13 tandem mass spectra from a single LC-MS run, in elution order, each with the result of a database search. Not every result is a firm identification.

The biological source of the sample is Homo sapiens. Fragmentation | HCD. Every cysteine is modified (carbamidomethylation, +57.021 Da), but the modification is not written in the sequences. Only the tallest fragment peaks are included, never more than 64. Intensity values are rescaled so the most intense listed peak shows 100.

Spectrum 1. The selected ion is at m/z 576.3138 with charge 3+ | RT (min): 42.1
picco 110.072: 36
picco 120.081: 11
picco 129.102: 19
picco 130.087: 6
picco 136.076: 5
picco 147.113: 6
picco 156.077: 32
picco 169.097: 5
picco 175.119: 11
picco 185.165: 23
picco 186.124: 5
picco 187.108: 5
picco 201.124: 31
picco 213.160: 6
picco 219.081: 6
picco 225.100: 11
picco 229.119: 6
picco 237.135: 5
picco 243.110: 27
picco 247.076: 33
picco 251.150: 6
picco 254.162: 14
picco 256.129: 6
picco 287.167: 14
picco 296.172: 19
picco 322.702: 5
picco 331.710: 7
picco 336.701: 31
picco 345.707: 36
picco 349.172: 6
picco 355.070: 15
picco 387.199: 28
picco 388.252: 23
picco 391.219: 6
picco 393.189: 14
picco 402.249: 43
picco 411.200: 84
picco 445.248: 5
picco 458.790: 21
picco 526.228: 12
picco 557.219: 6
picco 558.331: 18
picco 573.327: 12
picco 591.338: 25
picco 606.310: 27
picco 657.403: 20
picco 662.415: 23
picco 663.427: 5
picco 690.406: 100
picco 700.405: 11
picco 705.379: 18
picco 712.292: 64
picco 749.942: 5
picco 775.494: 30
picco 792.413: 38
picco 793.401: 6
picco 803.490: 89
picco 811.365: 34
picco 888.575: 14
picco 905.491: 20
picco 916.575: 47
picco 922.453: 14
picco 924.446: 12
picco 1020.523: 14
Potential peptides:
1. RPHLSVILVGEN[Deamidated]PASH (confidence 99%)
Source protein: Bifunctional methylenetetrahydrofolate dehydrogenase/cyclohydrolase, mitochondrial (MTHFD2, P13995)
Fragment matches: 156.077 is y_1; 243.110 is y_2; 411.200 is y_4; 526.228 is y_5; 712.292 is y_7; 811.365 is y_8; 924.446 is y_9; 254.162 is b_2; 391.219 is b_3; 591.338 is b_5; 296.172 is b_5++; 690.406 is b_6; 345.707 is b_6++; 803.490 is b_7; 402.249 is b_7++; 916.575 is b_8; 458.790 is b_8++; 225.100 is y_2-H2O; 393.189 is y_4-H2O; 237.135 is b_2-NH3; 187.108 is b_3-H2O++; 573.327 is b_5-H2O; 287.167 is b_5-H2O++; 336.701 is b_6-H2O++; 662.415 is a_6; 775.494 is a_7; 888.575 is a_8; 169.097 is int PA; 185.165 is int VI-CO; 201.124 is int LS; 213.160 is int VI; 251.150 is int HL; 256.129 is int PAS; 110.072 is imm H

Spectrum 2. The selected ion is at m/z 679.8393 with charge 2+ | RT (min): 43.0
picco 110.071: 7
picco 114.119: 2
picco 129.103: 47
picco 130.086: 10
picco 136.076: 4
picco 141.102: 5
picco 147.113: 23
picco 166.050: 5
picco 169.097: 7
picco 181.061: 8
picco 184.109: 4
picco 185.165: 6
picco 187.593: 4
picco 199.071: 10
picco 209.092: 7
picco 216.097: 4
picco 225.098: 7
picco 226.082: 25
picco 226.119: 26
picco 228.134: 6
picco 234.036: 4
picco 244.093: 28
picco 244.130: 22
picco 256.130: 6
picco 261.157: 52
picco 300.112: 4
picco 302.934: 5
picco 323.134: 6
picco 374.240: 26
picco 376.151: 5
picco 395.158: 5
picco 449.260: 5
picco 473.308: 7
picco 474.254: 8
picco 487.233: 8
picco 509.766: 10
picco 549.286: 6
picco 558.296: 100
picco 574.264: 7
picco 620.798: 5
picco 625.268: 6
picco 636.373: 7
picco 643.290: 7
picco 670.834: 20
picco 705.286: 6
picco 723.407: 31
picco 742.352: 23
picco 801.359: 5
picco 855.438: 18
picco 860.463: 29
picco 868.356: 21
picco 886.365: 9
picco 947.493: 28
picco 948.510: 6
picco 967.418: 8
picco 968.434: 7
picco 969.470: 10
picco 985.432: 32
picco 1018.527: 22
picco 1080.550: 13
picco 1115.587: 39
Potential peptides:
1. ENPASHSYVLNK (confidence 99%)
Source protein: Bifunctional methylenetetrahydrofolate dehydrogenase/cyclohydrolase, mitochondrial (MTHFD2, P13995)
Fragment matches: 147.113 is y_1; 261.157 is y_2; 374.240 is y_3; 473.308 is y_4; 636.373 is y_5; 723.407 is y_6; 860.463 is y_7; 947.493 is y_8; 474.254 is y_8++; 1018.527 is y_9; 509.766 is y_9++; 1115.587 is y_10; 558.296 is y_10++; 244.093 is b_2; 886.365 is b_8; 985.432 is b_9; 129.103 is y_1-H2O; 130.086 is y_1-NH3; 244.130 is y_2-NH3; 549.286 is y_10-H2O++; 226.082 is b_2-H2O; 323.134 is b_3-H2O; 395.158 is b_4-NH3; 705.286 is b_7-H2O; 868.356 is b_8-H2O; 967.418 is b_9-H2O; 216.097 is a_2; 670.834 is prec-H2O++; 141.102 is int PA-CO; 169.097 is int PA; 225.098 is int SH; 228.134 is int LN; 256.130 is int PAS; 487.233 is int HSYV; 110.071 is imm H; 136.076 is imm Y

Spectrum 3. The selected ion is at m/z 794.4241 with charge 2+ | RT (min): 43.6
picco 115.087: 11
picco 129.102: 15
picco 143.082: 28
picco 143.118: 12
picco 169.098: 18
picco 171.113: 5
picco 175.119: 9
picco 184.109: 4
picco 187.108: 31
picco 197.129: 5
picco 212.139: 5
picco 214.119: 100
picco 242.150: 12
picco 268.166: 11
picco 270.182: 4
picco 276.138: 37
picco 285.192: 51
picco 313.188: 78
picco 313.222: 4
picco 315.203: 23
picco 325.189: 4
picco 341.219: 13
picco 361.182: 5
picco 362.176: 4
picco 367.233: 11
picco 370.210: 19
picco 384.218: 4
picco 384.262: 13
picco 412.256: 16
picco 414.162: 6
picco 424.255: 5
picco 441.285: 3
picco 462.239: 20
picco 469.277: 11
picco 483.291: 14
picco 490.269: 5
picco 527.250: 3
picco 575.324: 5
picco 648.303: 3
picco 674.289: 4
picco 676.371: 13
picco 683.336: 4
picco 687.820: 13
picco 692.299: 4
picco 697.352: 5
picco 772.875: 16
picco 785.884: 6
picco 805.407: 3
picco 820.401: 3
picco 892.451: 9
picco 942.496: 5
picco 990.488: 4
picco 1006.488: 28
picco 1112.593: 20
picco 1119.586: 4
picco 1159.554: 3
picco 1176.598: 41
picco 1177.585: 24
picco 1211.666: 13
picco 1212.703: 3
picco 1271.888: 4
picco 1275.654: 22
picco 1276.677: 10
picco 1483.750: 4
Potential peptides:
1. AAAVVGINSETIM[Oxidation]KPA (confidence 99%)
Source protein: Bifunctional methylenetetrahydrofolate dehydrogenase/cyclohydrolase, mitochondrial (MTHFD2, P13995)
Fragment matches: 187.108 is y_2; 315.203 is y_3; 462.239 is y_4; 575.324 is y_5; 676.371 is y_6; 805.407 is y_7; 892.451 is y_8; 1006.488 is y_9; 1176.598 is y_11; 1275.654 is y_12; 143.082 is b_2; 214.119 is b_3; 313.188 is b_4; 412.256 is b_5; 469.277 is b_6; 169.098 is y_2-H2O; 942.496 is y_9-CH4SO; 1112.593 is y_11-CH4SO; 1211.666 is y_12-CH4SO; 115.087 is a_2; 285.192 is a_4; 384.262 is a_5; 441.285 is a_6; 143.118 is int AV-CO; 171.113 is int AV; 242.150 is int AAV; 270.182 is int AVV; 276.138 is int M[Oxidation]K; 341.219 is int AAVV; 362.176 is int TIM[Oxidation]; 490.269 is int TIM[Oxidation]K

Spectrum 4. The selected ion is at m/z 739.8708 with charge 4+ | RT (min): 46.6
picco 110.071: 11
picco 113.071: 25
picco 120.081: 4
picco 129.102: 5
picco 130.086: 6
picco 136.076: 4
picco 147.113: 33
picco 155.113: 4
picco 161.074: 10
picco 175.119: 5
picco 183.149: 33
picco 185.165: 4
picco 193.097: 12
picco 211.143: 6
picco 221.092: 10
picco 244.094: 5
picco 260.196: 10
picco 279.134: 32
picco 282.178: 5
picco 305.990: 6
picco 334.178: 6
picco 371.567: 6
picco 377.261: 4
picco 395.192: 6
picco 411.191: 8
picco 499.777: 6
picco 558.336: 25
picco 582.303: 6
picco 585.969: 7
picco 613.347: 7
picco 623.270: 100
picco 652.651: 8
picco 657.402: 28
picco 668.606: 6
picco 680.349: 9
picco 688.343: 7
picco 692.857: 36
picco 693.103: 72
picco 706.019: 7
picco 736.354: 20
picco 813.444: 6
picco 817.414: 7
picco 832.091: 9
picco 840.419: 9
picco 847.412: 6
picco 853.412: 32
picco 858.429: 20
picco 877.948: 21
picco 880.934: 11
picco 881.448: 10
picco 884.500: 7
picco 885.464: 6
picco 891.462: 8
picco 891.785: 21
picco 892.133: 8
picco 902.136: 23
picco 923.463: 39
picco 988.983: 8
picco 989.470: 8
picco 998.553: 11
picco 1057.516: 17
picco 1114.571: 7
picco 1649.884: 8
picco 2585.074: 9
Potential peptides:
1. GMPIAM[Oxidation]LLHTDGAHERPGGDATVTISHR (confidence 55%)
2. GM[Oxidation]PIAMLLHTDGAHERPGGDATVTISHR (confidence 35%)
These differ only in where the modification sits.
Source protein: Bifunctional methylenetetrahydrofolate dehydrogenase/cyclohydrolase, mitochondrial (MTHFD2, P13995)
Fragment matches, taking the likeliest candidate: 175.119 is y_1; 613.347 is y_5; 813.444 is y_7; 884.500 is y_8; 880.934 is y_17++; 988.983 is y_19++; 1057.516 is y_20++; 923.463 is y_26+++; 692.857 is y_26++++; 853.412 is b_25+++; 161.074 is a_2; 110.071 is imm H; 693.103 is y_26++++ isotope

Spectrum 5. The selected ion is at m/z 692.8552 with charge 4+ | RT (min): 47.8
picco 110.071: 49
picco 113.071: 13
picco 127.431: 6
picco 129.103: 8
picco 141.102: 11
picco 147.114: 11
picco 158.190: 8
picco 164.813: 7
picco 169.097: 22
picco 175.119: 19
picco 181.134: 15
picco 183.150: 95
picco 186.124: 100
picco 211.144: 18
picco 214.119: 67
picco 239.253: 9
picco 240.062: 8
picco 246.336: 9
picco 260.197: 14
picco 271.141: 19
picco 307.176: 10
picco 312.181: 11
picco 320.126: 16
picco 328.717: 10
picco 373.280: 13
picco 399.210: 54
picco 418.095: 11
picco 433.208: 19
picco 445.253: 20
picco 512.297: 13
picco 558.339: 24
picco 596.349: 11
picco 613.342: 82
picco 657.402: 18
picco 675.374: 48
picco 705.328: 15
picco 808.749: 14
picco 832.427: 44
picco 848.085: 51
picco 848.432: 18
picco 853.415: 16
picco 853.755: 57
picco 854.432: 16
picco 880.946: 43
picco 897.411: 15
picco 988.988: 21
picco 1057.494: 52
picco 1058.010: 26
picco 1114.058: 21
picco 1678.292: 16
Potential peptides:
1. PIAM[Oxidation]LLHTDGAHERPGGDATVTISHR (confidence 90%)
Source protein: Bifunctional methylenetetrahydrofolate dehydrogenase/cyclohydrolase, mitochondrial (MTHFD2, P13995)
Fragment matches: 175.119 is y_1; 312.181 is y_2; 399.210 is y_3; 512.297 is y_4; 613.342 is y_5; 307.176 is y_5++; 880.946 is y_17++; 988.988 is y_19++; 1057.494 is y_20++; 1114.058 is y_21++; 853.415 is y_24+++; 211.144 is b_2; 848.432 is b_16-NH3++; 183.150 is a_2; 445.253 is int IAM[Oxidation]L; 110.071 is imm H

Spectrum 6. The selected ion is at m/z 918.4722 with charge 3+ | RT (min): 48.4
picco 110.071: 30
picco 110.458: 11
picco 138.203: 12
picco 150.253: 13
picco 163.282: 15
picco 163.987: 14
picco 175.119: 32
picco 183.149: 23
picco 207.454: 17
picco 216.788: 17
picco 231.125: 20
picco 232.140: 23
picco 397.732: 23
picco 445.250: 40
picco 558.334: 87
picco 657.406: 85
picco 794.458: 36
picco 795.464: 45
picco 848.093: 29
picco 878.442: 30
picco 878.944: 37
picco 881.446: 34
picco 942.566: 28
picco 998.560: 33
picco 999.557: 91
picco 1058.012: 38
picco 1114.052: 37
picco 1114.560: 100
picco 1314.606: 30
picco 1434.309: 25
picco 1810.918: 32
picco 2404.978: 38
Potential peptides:
1. ERRICNAVSPDKDVDGFHVINVGR (confidence 90%)
Source protein: Bifunctional methylenetetrahydrofolate dehydrogenase/cyclohydrolase, mitochondrial (MTHFD2, P13995)
Fragment matches: 175.119 is y_1; 232.140 is y_2; 445.250 is y_4; 558.334 is y_5; 657.406 is y_6; 794.458 is y_7; 397.732 is y_7++; 998.560 is y_9; 878.442 is b_15++; 110.071 is imm H; 878.944 is b_15++ isotope

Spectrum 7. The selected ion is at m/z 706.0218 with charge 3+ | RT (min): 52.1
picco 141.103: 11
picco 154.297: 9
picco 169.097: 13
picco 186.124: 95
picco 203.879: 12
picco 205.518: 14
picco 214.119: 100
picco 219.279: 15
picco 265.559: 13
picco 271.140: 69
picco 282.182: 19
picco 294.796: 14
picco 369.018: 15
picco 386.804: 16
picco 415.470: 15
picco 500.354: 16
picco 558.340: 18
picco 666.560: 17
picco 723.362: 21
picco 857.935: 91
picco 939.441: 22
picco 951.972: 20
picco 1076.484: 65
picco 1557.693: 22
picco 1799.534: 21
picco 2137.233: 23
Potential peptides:
1. NVGMPIAMLLHTDGAHERPG (confidence 90%)
Source protein: Bifunctional methylenetetrahydrofolate dehydrogenase/cyclohydrolase, mitochondrial (MTHFD2, P13995)
Fragment matches: 723.362 is y_7; 939.441 is y_9; 1076.484 is y_10; 857.935 is y_16++; 951.972 is y_18++; 214.119 is b_2; 271.140 is b_3; 186.124 is a_2; 282.182 is int PIA

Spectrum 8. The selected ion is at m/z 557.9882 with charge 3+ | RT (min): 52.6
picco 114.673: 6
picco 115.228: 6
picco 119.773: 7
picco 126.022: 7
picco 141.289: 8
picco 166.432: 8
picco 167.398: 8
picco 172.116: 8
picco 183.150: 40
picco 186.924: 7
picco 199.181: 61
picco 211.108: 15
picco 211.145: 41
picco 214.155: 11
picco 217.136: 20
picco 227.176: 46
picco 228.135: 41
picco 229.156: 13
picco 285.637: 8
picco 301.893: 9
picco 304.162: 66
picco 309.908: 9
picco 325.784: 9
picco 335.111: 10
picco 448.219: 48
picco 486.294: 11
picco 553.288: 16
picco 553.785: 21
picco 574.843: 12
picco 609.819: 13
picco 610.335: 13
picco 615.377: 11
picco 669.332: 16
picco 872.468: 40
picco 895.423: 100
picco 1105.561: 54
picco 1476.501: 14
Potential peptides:
1. LLVQLPLPEHIDER (confidence 90%)
Source protein: Bifunctional methylenetetrahydrofolate dehydrogenase/cyclohydrolase, mitochondrial (MTHFD2, P13995)
Fragment matches: 304.162 is y_2; 669.332 is y_5; 895.423 is y_7; 448.219 is y_7++; 1105.561 is y_9; 553.288 is y_9++; 609.819 is y_10++; 227.176 is b_2; 199.181 is a_2; 183.150 is int LP-CO; 211.145 is int LP; 228.135 is int VQ; 553.785 is y_9++ isotope

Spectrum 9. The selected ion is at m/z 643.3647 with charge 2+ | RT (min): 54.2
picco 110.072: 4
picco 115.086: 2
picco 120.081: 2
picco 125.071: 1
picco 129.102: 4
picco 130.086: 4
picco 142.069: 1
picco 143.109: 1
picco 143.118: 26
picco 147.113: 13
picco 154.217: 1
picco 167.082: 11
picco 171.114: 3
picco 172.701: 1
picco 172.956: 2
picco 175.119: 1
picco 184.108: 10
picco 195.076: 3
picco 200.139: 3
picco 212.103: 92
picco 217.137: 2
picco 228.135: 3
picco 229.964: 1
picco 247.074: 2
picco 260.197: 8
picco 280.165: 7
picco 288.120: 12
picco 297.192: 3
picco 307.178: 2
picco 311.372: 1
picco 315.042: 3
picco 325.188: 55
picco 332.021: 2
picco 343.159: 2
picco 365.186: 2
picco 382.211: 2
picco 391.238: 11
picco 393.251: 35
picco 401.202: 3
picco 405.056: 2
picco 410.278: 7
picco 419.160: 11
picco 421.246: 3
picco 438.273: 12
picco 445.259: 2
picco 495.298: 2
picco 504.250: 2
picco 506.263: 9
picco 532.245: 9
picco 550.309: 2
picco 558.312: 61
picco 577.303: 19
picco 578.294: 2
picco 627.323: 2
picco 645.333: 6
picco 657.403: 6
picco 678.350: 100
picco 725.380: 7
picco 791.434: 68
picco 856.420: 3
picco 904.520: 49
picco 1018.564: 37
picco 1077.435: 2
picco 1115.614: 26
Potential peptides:
1. GIPNLITADMIK (confidence 99%)
Source protein: Bifunctional methylenetetrahydrofolate dehydrogenase/cyclohydrolase, mitochondrial (MTHFD2, P13995)
Fragment matches: 147.113 is y_1; 260.197 is y_2; 391.238 is y_3; 506.263 is y_4; 577.303 is y_5; 678.350 is y_6; 791.434 is y_7; 904.520 is y_8; 1018.564 is y_9; 1115.614 is y_10; 558.312 is y_10++; 171.114 is b_2; 382.211 is b_4; 495.298 is b_5; 129.102 is y_1-H2O; 130.086 is y_1-NH3; 365.186 is b_4-NH3; 143.118 is a_2; 184.108 is int PN-CO; 200.139 is int NL-CO; 212.103 is int PN; 228.135 is int NL; 247.074 is int DM; 288.120 is int TAD; 325.188 is int IPN; 401.202 is int ITAD; 419.160 is int TADM; 438.273 is int IPNL

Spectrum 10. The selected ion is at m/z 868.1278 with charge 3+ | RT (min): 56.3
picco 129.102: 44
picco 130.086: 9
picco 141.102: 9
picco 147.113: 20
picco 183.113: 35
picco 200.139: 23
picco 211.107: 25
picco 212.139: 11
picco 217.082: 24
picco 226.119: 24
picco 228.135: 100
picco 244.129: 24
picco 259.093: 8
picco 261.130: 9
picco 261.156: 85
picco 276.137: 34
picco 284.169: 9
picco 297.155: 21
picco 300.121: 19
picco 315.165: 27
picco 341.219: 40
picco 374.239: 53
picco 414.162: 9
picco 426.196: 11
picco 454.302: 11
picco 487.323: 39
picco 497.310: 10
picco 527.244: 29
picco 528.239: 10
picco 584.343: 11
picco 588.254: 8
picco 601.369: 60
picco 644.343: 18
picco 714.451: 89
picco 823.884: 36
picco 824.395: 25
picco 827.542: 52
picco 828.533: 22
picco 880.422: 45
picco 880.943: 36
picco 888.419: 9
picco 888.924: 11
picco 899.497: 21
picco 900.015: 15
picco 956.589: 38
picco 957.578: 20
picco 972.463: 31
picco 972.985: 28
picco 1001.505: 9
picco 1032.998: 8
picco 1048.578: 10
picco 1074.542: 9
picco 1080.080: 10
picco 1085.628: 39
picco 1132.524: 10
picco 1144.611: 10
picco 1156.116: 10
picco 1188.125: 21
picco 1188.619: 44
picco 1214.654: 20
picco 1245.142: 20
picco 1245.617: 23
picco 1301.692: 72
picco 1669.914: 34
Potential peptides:
1. INSETIM[Oxidation]KPASISEEELLNLINK (confidence 99%)
Source protein: Bifunctional methylenetetrahydrofolate dehydrogenase/cyclohydrolase, mitochondrial (MTHFD2, P13995)
Fragment matches: 147.113 is y_1; 261.156 is y_2; 374.239 is y_3; 487.323 is y_4; 601.369 is y_5; 714.451 is y_6; 827.542 is y_7; 956.589 is y_8; 1085.628 is y_9; 1214.654 is y_10; 1669.914 is y_15; 899.497 is y_16++; 1080.080 is y_19++; 1144.611 is y_20++; 1188.125 is y_21++; 1245.142 is y_22++; 228.135 is b_2; 315.165 is b_3; 1301.692 is b_12; 888.419 is b_16++; 1001.505 is b_18++; 129.102 is y_1-H2O; 130.086 is y_1-NH3; 244.129 is y_2-NH3; 584.343 is y_5-NH3; 1156.116 is y_21-CH4SO++; 211.107 is b_2-NH3; 297.155 is b_3-H2O; 426.196 is b_4-H2O; 527.244 is b_5-H2O; 528.239 is b_5-NH3; 200.139 is a_2; 217.082 is int SE; 259.093 is int EE; 276.137 is int M[Oxidation]K; 341.219 is int LLN; 454.302 is int LLNL; 888.924 is b_16++ isotope; 1188.619 is y_21++ isotope

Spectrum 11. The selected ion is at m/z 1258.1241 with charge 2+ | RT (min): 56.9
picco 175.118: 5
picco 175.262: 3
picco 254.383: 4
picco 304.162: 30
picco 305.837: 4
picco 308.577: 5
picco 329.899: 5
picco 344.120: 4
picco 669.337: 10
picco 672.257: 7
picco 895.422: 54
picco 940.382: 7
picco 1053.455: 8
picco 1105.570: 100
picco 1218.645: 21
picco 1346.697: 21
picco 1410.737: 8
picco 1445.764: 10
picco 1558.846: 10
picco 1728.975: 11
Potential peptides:
1. NNDDNVDGLLVQLPLPEHIDER (confidence 99%)
Source protein: Bifunctional methylenetetrahydrofolate dehydrogenase/cyclohydrolase, mitochondrial (MTHFD2, P13995)
Fragment matches: 175.118 is y_1; 304.162 is y_2; 669.337 is y_5; 895.422 is y_7; 1105.570 is y_9; 1218.645 is y_10; 1346.697 is y_11; 1445.764 is y_12; 1558.846 is y_13; 1728.975 is y_15; 344.120 is b_3; 672.257 is b_6; 940.382 is b_9-NH3; 1053.455 is b_10-NH3

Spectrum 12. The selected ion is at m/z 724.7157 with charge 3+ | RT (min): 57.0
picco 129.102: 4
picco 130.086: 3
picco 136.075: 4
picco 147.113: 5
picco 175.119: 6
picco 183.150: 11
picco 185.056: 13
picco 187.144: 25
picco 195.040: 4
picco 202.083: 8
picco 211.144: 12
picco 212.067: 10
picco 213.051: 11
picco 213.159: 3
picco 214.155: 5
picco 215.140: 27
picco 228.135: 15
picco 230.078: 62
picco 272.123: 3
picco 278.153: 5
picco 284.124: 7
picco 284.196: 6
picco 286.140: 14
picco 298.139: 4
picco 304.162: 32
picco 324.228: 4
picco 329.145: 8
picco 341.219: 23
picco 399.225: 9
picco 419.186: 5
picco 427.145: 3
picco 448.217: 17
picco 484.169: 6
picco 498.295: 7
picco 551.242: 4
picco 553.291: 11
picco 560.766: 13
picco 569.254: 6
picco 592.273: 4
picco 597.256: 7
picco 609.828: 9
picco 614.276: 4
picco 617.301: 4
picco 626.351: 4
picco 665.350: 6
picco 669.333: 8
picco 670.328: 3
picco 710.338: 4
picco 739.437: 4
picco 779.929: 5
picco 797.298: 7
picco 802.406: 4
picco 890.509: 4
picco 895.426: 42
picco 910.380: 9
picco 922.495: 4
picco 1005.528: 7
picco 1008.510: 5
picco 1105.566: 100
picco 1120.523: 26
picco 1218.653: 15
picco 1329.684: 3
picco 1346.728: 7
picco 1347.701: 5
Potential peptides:
1. DNVDGLLVQLPLPEHIDER (confidence 99%)
Source protein: Bifunctional methylenetetrahydrofolate dehydrogenase/cyclohydrolase, mitochondrial (MTHFD2, P13995)
Fragment matches: 175.119 is y_1; 304.162 is y_2; 419.186 is y_3; 669.333 is y_5; 895.426 is y_7; 448.217 is y_7++; 1008.510 is y_8; 1105.566 is y_9; 553.291 is y_9++; 1218.653 is y_10; 609.828 is y_10++; 779.929 is y_13++; 922.495 is y_16++; 230.078 is b_2; 329.145 is b_3; 614.276 is b_6; 1329.684 is y_11-NH3; 665.350 is y_11-NH3++; 212.067 is b_2-H2O; 213.051 is b_2-NH3; 427.145 is b_4-NH3; 484.169 is b_5-NH3; 597.256 is b_6-NH3; 710.338 is b_7-NH3; 202.083 is a_2; 183.150 is int LP-CO; 211.144 is int LP; 213.159 is int LV; 228.135 is int VQ; 272.123 is int VDG; 284.196 is int GLL; 286.140 is int DGL; 324.228 is int LPL; 341.219 is int LVQ; 399.225 is int DGLL; 592.273 is int PEHID

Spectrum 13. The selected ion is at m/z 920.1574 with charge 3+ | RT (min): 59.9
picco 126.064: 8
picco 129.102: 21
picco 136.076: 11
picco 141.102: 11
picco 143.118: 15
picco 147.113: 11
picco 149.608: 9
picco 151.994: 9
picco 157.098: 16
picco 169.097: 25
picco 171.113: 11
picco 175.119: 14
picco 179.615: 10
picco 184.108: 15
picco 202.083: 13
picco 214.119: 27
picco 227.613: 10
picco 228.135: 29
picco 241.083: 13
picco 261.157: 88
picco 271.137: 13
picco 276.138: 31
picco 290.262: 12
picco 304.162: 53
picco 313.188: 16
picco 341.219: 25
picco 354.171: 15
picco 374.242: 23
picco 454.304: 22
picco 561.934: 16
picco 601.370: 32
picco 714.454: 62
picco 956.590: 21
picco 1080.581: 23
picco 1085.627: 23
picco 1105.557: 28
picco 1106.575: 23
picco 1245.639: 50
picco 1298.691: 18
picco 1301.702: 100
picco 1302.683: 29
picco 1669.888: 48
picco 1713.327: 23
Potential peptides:
1. VGINSETIM[Oxidation]KPASISEEELLNLINK (confidence 90%)
Source protein: Bifunctional methylenetetrahydrofolate dehydrogenase/cyclohydrolase, mitochondrial (MTHFD2, P13995)
Fragment matches: 147.113 is y_1; 261.157 is y_2; 374.242 is y_3; 601.370 is y_5; 714.454 is y_6; 956.590 is y_8; 1085.627 is y_9; 1301.702 is y_11; 157.098 is b_2; 129.102 is a_2; 141.102 is int PA-CO; 143.118 is int GI-CO; 169.097 is int PA; 171.113 is int GI; 202.083 is int NS; 228.135 is int IN; 276.138 is int M[Oxidation]K; 341.219 is int LLN; 454.304 is int LLNL